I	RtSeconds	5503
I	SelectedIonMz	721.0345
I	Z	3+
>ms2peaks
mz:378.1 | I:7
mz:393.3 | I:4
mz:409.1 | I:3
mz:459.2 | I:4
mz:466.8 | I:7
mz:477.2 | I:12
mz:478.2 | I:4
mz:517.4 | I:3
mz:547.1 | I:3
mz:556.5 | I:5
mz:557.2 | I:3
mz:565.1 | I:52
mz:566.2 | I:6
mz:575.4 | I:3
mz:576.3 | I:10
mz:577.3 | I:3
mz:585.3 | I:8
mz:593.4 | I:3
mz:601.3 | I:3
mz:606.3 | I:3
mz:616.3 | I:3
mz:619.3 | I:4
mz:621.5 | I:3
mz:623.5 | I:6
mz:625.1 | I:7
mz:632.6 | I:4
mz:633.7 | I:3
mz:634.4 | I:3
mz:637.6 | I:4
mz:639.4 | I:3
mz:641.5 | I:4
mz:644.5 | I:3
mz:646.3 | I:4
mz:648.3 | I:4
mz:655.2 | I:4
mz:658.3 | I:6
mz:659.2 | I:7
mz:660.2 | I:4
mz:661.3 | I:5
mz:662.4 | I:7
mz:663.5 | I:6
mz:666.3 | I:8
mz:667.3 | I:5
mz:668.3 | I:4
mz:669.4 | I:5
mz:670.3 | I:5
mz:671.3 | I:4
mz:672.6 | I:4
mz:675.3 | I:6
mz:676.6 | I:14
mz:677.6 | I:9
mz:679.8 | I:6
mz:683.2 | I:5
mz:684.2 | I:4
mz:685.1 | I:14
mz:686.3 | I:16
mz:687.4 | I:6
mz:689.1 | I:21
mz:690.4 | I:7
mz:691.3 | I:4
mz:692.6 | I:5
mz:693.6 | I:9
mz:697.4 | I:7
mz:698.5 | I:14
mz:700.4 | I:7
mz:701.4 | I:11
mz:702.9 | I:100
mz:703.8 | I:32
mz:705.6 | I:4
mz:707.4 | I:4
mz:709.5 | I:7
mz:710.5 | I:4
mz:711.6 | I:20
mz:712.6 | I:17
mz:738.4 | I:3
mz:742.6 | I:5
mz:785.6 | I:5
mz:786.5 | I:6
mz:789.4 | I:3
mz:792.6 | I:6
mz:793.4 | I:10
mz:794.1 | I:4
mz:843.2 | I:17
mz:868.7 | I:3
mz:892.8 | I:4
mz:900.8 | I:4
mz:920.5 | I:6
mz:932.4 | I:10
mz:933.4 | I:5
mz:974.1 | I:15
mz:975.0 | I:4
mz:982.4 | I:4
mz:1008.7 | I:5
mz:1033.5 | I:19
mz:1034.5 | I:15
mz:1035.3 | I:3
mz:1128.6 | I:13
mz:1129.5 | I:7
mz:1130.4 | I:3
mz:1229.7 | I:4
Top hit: DVYVVTDQIPVFVTM[Dioxidation]FQK
Posterior probability: 0.85
Next best: another sequence or form (0.15)
Modified residues: dioxidation on M15
Formula: C100H153N21O30S
Monoisotopic mass: 2160.0813 Da
Cleavages seen: 10 of 17
Organism: Homo sapiens
Precursor neutral mass: 2160.082 Da
Residues the ladder does not order: D1-V2, T6-Q8, P10-V11, M15-K18
Fragment matches:
* 585.3 = y4
* 686.3 = y5
* 932.4 = y7
* 1128.6 = y9
* 565.1 = y9++
* 793.4 = y13++
* 843.2 = y14++
* 974.1 = y16++
* 378.1 = b3
* 477.2 = b4
* 576.3 = b5
* 920.5 = b8
* 1033.5 = b9
* 1229.7 = b11
* 689.1 = b12++
* 459.2 = b4-H2O
* 478.2 = b4 M+1
* 577.3 = b5 M+1
* 687.4 = y5 M+1
* 933.4 = y7 M+1
* 1034.5 = b9 M+1
* 1129.5 = y9 M+1

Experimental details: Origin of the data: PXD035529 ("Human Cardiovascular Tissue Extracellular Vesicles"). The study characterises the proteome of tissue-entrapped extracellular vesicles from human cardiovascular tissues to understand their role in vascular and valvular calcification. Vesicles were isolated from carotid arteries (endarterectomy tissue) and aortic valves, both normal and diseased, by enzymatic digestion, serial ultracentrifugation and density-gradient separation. Digestion enzyme: trypsin. The instrument in this experiment was Orbitrap Fusion Lumos; ions were fragmented by CID. Fragment masses are of low resolution, good to about 0.5 m/z.